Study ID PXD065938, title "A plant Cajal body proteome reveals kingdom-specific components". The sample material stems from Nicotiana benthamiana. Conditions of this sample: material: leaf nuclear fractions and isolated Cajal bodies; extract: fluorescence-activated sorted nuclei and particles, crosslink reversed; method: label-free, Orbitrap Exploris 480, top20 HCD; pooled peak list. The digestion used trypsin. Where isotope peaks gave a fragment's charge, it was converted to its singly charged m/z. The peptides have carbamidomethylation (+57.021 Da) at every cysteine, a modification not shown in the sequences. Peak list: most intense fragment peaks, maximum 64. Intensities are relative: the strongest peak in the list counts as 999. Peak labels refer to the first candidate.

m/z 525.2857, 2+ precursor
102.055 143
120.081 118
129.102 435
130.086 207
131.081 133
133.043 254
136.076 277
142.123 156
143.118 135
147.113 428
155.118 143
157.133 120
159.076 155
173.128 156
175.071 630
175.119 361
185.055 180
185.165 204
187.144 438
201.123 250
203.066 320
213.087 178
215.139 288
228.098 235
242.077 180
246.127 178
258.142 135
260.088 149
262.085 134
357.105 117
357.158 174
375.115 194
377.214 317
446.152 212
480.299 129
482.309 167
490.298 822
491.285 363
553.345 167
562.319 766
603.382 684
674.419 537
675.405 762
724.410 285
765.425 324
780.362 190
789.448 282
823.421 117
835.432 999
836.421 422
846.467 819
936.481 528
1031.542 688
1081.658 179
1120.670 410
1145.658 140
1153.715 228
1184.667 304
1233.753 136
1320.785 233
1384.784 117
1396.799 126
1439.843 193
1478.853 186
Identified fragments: 147.11 y1 | 491.29 y5 | 562.32 y6 | 675.41 y7 | 835.43 y8 | 936.48 y9 | 215.14 b2 | 129.10 y1-H2O | 130.09 y1-NH3 | 357.16 b3-H2O | 187.14 a2 | 133.04 Imm-C(cam)
Top hit: LTCLAGSSIK
ID confidence: 99%
Elemental formula: C44H80N12O15S; Precursor mass error: -1.7 ppm; Matched intensity: 30%; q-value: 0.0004; Residues whose order the peaks leave open: G6-I9